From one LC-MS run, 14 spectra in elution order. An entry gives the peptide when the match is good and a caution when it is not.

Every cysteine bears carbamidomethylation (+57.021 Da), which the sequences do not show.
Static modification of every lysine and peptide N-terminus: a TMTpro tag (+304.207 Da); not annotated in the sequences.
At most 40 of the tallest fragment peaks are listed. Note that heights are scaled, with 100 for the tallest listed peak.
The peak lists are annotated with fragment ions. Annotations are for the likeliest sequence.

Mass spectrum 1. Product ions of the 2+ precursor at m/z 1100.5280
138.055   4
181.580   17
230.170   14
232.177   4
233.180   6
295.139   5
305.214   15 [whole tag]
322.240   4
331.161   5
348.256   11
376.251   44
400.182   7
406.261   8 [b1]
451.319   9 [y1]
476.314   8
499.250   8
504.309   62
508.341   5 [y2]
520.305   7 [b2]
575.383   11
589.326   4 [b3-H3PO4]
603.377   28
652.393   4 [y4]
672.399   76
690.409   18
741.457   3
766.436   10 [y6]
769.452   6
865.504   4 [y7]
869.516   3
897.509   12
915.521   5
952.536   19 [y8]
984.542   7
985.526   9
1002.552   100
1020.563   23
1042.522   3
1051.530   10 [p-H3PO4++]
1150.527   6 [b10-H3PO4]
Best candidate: TNS(ph)TGGSSGN(deam)SVGGGSGK
Match probability: 40%
Also possible: TNS(ph)TGGSSGNSVGGGSGK at M+1 35%; TNST(ph)GGSSGNSVGGGSGK at M+1 5%; TNSTGGS(ph)SGNSVGGGSGK at M+1 5%
Species: Mus musculus

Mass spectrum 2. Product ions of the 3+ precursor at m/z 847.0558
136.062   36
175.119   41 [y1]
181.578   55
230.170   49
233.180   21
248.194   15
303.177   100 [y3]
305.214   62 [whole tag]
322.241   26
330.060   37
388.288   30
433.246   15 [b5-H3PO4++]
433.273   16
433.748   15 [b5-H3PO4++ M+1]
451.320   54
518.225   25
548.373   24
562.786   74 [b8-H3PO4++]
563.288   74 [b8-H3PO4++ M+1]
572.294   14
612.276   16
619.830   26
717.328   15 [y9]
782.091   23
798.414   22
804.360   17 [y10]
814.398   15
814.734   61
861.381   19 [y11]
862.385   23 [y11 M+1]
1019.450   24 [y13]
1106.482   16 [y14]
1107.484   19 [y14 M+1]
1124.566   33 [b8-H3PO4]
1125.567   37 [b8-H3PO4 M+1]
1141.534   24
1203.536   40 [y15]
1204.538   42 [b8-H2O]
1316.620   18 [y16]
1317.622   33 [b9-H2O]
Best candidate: TRAYS(ph)GSDLPSGTGSGGGGADGAR at M+1
Match probability: 80%
Also possible: T(ph)RAYSGSDLPSGTGSGGGGADGAR at M+1 5%
Species: Mus musculus

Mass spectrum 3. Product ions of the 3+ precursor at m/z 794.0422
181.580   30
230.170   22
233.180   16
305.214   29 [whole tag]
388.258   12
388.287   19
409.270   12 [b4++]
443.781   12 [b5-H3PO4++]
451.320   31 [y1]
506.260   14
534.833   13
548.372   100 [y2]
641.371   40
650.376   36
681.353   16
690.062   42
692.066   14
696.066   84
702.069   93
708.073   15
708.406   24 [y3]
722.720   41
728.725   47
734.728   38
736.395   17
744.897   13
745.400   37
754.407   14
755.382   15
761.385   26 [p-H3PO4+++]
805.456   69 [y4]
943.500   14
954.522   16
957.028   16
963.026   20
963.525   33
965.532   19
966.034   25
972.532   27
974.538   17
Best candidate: SLRRS(ph)LS(ph)GSS(ph)PCPK
Match probability: 35%
Also possible: SLRRS(ph)LSGS(ph)S(ph)PCPK 35%; SLRRS(ph)LS(ph)GS(ph)SPCPK 10%

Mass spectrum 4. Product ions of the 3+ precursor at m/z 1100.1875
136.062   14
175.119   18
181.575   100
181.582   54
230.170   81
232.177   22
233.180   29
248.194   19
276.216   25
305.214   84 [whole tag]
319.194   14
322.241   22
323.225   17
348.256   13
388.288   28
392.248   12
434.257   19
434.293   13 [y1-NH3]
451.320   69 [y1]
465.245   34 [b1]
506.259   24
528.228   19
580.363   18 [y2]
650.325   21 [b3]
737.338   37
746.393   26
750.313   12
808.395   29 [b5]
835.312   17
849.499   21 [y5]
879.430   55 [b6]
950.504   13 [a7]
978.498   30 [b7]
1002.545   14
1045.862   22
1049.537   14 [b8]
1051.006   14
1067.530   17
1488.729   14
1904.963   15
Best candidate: CGQSAAVAS(ph)PGGSIDSRDAEM(ox)PATEK at M+2
Match probability: 65%
Also possible: CGQSAAVASPGGS(ph)IDSRDAEM(ox)PATEK at M+2 10%; CGQSAAVASPGGSIDS(ph)RDAEM(ox)PATEK at M+2 10%
Species: Mus musculus

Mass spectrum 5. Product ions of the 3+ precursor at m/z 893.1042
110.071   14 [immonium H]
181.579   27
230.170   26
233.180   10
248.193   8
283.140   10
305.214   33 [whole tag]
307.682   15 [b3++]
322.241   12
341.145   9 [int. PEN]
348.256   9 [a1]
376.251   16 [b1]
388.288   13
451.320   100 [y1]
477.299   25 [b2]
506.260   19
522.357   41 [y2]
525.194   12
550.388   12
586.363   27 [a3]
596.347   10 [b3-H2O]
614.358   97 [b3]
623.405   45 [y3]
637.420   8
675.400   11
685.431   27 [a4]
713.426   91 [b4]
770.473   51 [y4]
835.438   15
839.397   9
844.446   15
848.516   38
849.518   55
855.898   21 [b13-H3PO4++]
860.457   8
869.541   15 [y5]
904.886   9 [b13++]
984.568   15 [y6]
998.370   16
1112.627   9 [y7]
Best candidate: ATHVPENS(ph)DTEQDVFTAK
Match probability: 75%
Also possible: ATHVPENSDT(ph)EQDVFTAK 25%

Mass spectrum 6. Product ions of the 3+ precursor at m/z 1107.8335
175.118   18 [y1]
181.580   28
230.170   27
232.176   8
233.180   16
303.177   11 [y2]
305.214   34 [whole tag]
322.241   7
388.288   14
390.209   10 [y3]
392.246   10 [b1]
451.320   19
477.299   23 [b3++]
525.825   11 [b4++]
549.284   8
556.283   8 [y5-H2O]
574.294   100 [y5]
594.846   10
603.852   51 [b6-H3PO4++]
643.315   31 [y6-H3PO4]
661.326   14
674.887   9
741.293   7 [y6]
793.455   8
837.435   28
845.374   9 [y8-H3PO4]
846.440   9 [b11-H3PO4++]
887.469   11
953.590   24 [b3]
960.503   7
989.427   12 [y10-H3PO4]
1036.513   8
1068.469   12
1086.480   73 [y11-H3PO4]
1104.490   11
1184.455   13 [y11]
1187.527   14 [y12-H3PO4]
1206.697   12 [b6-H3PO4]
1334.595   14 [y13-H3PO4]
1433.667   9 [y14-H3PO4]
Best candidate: SKEPSS(ph)PGTDDVFTPGSSDS(ph)PSSQR at M+1
Match probability: 80%
Also possible: SKEPS(ph)SPGTDDVFTPGSSDS(ph)PSSQR at M+1 15%
Species: Mus musculus

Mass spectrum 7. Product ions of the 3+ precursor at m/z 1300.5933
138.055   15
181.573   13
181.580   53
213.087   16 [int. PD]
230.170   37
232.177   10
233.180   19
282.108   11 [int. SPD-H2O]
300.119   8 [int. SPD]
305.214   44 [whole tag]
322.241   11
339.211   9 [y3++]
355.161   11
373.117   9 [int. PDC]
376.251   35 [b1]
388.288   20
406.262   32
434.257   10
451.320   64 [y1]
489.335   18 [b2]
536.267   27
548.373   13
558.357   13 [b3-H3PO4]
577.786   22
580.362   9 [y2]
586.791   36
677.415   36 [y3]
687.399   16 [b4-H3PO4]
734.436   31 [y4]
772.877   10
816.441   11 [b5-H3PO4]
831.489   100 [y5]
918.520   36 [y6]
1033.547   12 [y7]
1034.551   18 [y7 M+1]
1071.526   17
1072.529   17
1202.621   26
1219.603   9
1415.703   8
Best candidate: ALS(ph)EEM(ox)GDTLEEGSASPTSPDCSLDSPGPEK at M+2
Match probability: 85%
Species: Mus musculus

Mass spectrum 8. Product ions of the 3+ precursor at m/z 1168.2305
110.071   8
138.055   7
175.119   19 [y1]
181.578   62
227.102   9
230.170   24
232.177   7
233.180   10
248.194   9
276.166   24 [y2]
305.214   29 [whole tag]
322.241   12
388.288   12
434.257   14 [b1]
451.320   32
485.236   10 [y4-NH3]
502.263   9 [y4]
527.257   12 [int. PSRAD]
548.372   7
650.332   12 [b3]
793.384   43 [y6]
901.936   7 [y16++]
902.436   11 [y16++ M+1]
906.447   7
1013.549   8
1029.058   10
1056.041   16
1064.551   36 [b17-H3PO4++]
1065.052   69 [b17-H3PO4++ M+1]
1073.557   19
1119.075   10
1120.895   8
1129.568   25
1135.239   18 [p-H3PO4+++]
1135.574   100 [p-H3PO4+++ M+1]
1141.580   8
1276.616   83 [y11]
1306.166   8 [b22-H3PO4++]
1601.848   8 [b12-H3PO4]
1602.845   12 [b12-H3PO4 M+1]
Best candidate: ETDRLINSELGS(ph)PSRADPLSADYQPETR at M+1
Match probability: 70%
Also possible: ETDRLINS(ph)ELGSPSRADPLSADYQPETR at M+1 15%
Species: Mus musculus

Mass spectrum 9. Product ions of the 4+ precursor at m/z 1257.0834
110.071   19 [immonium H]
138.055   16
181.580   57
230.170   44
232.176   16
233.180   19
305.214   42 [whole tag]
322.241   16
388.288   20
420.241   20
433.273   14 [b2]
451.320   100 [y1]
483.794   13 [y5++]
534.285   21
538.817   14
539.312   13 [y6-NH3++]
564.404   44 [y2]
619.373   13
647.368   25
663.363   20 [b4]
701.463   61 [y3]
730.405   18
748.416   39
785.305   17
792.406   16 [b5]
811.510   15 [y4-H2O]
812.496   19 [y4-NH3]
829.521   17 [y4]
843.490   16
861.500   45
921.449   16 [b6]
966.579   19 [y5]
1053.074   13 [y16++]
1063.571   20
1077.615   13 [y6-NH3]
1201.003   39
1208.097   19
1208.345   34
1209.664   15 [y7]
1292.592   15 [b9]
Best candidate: GATEEEQQDS(ph)GS(ph)EPRGDEDDIPLGPQSNVSLLDQHQHLK at M+1
Match probability: 30%
Also possible: GATEEEQQDSGS(ph)EPRGDEDDIPLGPQSNVS(ph)LLDQHQHLK at M+1 15%; GATEEEQQDSGS(ph)EPRGDEDDIPLGPQS(ph)NVSLLDQHQHLK at M+1 10%; GATEEEQQDS(ph)GSEPRGDEDDIPLGPQSNVS(ph)LLDQHQHLK at M+1 10%

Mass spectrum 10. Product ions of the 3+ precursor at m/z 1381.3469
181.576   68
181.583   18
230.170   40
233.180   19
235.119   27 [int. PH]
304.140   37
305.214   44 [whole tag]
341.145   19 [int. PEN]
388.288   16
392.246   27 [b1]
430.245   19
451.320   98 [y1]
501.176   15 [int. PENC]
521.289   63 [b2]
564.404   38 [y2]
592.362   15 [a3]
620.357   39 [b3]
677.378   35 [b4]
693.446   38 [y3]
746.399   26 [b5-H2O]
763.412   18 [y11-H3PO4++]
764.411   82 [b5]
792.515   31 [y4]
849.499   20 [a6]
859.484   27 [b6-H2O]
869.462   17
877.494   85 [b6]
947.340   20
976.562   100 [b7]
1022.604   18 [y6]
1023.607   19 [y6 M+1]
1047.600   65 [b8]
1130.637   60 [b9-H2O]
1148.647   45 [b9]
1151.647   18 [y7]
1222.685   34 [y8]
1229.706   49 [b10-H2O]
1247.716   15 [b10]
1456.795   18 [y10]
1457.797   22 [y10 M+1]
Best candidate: SEVGSLVATVPENCSTEEIPNS(ph)PHAETEVEIK at M+1
Match probability: 85%
Also possible: SEVGSLVATVPENCSTEEIPN(deam)S(ph)PHAETEVEIK 5%
Species: Mus musculus

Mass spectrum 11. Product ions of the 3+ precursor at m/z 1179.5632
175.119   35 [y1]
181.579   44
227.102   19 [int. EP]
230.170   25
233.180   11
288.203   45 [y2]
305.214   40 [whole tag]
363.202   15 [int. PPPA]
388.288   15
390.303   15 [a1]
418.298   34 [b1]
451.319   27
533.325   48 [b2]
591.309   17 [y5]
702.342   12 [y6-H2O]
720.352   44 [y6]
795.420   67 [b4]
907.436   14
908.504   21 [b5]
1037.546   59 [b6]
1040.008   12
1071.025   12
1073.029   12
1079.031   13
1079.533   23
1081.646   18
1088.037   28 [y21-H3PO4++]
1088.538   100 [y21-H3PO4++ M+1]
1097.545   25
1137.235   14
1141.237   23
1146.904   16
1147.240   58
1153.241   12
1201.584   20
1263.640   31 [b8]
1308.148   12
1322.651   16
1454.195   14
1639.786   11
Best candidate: LDFDLEPEPPPAPPRASS(ph)LGETDESSELR at M+1
Match probability: 40%
Also possible: LDFDLEPEPPPAPPRAS(ph)SLGETDESSELR at M+1 25%; LDFDLEPEPPPAPPRASSLGET(ph)DESSELR at M+1 20%
Species: Mus musculus

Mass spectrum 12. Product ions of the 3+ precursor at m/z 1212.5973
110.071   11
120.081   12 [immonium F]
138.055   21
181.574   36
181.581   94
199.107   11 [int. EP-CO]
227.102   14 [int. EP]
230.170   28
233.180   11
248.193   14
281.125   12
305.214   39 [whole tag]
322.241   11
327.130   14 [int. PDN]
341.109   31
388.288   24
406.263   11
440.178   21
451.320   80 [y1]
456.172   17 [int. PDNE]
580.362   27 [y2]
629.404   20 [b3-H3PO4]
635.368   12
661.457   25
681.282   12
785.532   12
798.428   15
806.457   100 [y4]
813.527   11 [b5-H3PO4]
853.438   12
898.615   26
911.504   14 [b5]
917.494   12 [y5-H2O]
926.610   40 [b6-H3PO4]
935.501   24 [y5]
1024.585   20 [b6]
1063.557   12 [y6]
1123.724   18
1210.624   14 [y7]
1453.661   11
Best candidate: RVS(ph)AILPGAPDNELPS(ph)NEVFQEPEEK at M+2
Match probability: 85%
Species: Mus musculus

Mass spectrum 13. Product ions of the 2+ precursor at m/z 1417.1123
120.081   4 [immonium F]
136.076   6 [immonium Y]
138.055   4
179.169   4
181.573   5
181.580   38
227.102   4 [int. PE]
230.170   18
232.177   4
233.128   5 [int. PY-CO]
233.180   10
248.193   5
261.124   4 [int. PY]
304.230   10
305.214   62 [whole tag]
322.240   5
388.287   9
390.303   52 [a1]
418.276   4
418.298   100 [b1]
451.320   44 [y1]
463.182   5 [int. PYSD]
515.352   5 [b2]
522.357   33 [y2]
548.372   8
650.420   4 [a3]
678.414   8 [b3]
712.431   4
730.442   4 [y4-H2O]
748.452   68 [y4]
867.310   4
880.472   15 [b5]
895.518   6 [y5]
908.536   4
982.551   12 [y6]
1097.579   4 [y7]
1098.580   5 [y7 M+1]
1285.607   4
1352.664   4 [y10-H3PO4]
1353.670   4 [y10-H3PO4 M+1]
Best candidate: LPYSDGYS(ph)DAS(ph)DDSFPEAK at M+1
Match probability: 40%
Also possible: LPYSDGY(ph)SDAS(ph)DDSFPEAK at M+1 35%; LPYSDGY(ph)S(ph)DASDDSFPEAK at M+1 20%
Species: Mus musculus

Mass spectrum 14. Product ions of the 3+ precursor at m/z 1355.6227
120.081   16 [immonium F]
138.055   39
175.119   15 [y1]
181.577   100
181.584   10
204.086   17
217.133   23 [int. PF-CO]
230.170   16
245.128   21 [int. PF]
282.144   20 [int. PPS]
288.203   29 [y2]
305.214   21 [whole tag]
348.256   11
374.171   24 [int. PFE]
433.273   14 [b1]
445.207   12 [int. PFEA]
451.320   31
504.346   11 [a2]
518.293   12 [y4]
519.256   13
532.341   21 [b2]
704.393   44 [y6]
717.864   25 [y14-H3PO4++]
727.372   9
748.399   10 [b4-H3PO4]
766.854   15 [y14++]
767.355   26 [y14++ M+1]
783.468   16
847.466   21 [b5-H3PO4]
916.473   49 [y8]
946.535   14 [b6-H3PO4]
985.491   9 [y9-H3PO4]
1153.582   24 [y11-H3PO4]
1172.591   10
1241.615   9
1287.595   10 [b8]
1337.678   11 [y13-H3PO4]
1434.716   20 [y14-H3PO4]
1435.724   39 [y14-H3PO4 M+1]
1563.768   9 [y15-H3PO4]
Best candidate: QVM(ox)S(ph)VVQDEESGLPFEAGVEPPSPAS(ph)PDSVTELR at M+1
Match probability: 98%
Species: Mus musculus

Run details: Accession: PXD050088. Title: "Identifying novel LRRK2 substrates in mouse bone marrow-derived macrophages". Organism(s): Mus musculus. Sample conditions: material: bone marrow-derived macrophages. Peptides were generated by digestion with trypsin. Instrument: Orbitrap Eclipse; fragmentation: HCD.